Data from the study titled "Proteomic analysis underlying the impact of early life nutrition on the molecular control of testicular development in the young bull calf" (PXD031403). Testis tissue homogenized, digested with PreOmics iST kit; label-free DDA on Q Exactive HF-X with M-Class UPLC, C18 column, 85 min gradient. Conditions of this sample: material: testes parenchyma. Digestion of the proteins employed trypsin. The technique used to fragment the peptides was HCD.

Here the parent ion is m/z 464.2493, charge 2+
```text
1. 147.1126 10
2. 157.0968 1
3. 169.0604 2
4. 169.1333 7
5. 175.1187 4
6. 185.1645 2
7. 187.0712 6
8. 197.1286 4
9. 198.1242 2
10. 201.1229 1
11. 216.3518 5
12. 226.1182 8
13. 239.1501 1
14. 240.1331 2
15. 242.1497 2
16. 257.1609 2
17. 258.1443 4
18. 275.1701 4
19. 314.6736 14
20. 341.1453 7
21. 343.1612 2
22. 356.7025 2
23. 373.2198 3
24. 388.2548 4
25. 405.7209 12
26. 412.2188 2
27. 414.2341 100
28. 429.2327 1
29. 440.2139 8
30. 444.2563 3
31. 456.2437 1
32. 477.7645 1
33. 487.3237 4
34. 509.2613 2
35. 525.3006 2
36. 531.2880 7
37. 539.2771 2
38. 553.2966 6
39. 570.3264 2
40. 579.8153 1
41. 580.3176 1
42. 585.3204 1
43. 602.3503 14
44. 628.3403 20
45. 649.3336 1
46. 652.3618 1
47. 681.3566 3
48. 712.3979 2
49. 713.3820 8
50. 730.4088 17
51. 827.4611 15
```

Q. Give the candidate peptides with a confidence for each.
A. EGLPSAPTR
Assignment confidence: 99%

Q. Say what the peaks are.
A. y6 628.3403; y6 2+ 314.6736; y5 531.2880; b2 187.0712; y1 175.1187; y3 373.2198; y4 444.2563; b2-H2O 169.0604
Further peaks fit a co-eluting peptide: VPQDVLQK/2 at m/z 463.77, with y1 147.1126; b2 197.1286; y2 275.1701; y3 388.2548; b4 440.2139; y4 487.3237; y5 602.3503; b6 652.3618; y6 730.4088; y7 827.4611